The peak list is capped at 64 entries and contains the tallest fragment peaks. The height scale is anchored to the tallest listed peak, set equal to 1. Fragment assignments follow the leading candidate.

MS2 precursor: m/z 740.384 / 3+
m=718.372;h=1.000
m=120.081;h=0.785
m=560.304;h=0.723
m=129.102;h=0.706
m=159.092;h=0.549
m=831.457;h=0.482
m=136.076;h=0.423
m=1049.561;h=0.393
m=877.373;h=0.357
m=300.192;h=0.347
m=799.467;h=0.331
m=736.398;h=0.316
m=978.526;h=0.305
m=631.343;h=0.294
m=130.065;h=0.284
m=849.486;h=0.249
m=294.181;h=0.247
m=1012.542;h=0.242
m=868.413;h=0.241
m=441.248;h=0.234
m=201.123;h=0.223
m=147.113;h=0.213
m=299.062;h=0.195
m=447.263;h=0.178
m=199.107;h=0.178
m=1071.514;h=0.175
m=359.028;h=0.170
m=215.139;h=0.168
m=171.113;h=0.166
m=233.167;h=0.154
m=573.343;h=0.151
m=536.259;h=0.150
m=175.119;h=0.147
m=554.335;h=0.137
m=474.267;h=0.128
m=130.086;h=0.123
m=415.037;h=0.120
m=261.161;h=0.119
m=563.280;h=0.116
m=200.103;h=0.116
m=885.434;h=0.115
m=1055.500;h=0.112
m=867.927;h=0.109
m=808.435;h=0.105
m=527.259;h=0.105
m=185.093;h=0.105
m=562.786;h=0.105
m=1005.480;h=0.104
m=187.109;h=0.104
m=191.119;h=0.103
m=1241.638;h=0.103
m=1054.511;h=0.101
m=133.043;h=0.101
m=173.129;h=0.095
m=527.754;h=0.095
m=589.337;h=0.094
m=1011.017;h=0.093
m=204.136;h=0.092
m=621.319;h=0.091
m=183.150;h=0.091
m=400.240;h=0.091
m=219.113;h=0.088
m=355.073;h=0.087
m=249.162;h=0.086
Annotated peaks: 120.081: imm F | 129.102: y1-H2O+ | 130.086: y1-NH3+ | 147.113: y1+ | 159.092: imm W | 171.113: int GL | 173.129: int IS-CO | 185.093: int PS | 191.119: int AF-CO | 200.103: b2+ | 201.123: int IS | 219.113: int AF | 233.167: int FI-CO | 261.161: int FI | 527.259: b9-H2O++ | 527.754: b9-NH3++ | 536.259: b9++ | 560.304: y6+ | 621.319: b11++ | 631.343: y7+ | 718.372: y8+ | 808.435: y16-H2O++ | 831.457: y9+ | 868.413: b8-NH3+ | 885.434: b8+ | 978.526: y10+ | 1049.561: y11+ | 1071.514: b9+
Candidate: QAEEKGLEWVAFISAPSGATK
Probability correct: 0.99
PTMs: none | Formula: C100H155N25O32 | Matched intensity: 56% | Cleavages seen: 10 of 20 | Protein: Immunoglobulin heavy variable 10-1 (A0A8P4JYJ8) | Protein positions: 63-83 | Precursor neutral mass: 2218.130 Da | Order not fixed by the main ion series: Q1-A2, E3-E8, P16-T20
Another precursor seems to contribute: DIKHDDQDQLYLYVLGER (3+), giving 175.119: y1+ | 474.267: y4+ | 736.398: y6+ | 849.486: y7+ | 1012.542: y8+

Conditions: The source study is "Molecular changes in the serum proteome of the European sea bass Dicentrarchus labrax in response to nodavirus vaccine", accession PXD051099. The sample was prepared from Dicentrarchus labrax. Experimental condition: material: blood serum. Protease used: trypsin. Note that the instrument was Orbitrap Exploris 480.